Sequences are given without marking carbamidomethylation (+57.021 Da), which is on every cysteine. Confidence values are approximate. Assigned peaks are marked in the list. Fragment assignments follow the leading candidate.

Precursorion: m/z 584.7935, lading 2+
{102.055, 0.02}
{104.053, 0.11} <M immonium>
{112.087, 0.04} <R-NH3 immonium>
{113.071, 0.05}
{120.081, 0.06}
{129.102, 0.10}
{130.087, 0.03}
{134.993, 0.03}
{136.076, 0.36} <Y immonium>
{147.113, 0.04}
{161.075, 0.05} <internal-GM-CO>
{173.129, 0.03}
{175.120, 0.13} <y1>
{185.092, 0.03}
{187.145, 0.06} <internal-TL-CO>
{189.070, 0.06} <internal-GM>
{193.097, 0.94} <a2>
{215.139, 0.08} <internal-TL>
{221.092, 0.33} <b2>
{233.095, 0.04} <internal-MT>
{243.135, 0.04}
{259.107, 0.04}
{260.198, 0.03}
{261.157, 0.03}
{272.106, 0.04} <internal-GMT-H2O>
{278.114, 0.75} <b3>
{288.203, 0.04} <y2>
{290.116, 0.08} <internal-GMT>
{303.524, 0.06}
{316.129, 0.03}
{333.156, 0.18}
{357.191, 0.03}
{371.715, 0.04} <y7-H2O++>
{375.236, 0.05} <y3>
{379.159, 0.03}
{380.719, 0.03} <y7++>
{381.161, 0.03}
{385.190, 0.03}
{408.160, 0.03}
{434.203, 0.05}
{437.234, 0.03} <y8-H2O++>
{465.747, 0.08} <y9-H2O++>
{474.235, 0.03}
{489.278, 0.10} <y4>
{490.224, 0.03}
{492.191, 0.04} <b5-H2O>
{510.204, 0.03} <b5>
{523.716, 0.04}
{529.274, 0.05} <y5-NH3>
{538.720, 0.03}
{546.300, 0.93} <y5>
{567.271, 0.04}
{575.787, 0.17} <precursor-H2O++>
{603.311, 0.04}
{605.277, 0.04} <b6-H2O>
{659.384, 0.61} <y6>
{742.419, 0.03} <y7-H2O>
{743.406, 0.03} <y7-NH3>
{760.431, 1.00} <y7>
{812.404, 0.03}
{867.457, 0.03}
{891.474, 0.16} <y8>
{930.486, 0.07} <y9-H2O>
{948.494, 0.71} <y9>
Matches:
- GYGMTLGNSLR [0.99]
Calculated monoisotopic mass: 1167.5706 Da; Backbone bonds with an ion: 9 of 10; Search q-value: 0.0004; Precursor neutral mass: 1167.572 Da

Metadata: Derived from Cohnella sp. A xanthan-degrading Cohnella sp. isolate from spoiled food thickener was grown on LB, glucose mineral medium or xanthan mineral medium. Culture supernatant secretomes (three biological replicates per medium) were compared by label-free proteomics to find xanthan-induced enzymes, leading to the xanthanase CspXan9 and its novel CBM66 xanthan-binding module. Conditions of this sample: strain: 56 VKM B-36720; genome: JAZDQE000000000; material: culture supernatant (secretome); extract: in-gel tryptic digest. Digestion was done with trypsin. The instrument in this experiment was Q Exactive HF; ions were fragmented by HCD.